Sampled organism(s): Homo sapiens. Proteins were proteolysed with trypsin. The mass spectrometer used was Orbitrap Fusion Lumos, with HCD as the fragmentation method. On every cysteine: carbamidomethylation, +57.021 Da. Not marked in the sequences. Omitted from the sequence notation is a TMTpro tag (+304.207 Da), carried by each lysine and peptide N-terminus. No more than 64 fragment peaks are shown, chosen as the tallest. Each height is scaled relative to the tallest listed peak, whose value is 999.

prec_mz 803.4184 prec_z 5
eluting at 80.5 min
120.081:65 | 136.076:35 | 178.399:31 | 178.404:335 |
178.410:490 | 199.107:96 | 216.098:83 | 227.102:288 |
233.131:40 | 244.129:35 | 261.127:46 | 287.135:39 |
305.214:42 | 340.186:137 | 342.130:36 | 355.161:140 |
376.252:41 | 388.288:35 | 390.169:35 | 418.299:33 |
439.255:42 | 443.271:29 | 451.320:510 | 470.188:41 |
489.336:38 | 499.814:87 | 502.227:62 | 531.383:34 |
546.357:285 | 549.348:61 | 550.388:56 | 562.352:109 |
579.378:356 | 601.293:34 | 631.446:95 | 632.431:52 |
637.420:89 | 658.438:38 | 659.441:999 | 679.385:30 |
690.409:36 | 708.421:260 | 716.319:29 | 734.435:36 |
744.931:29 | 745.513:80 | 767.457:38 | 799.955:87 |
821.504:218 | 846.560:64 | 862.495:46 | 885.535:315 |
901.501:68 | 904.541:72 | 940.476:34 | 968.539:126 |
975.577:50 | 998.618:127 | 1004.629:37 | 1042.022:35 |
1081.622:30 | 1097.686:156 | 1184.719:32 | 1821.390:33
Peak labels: 120.081: F immonium; 199.107: int(PE-CO); 216.098: int(SQ); 227.102: int(PE); 233.131: int(IM(+15.99)-CO); 261.127: int(IM(+15.99)); 287.135: int(SQA); 305.214: cleaved tag; 340.186: int(IPE); 342.130: int(DPE); 355.161: int(PEQ); 376.252: b1; 390.169: int(M(+15.99)LE); 439.255: int(PELV); 451.320: y1; 470.188: int(DPEQ); 489.336: b2; 502.227: int(PEQF); 546.357: b3; 562.352: y2-NH3; 579.378: y2; 631.446: a4; 659.441: b4; 690.409: y3-H2O; 708.421: y3; 821.504: y4; 885.535: b6; 904.541: y5-CH4SO; 968.539: y5; 998.618: b7; 1081.622: y6; 1097.686: b8; 1184.719: b9
Best hit: ALGIPELVSQSQAVDPEQFSSQDSNIM(+15.99)LEQK (fairly high)
PTMs: oxidation on M27
Calculated monoisotopic mass: 4012.0596 Da
Bonds covered: 14 of 30
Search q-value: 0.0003
Protein's organism: Homo sapiens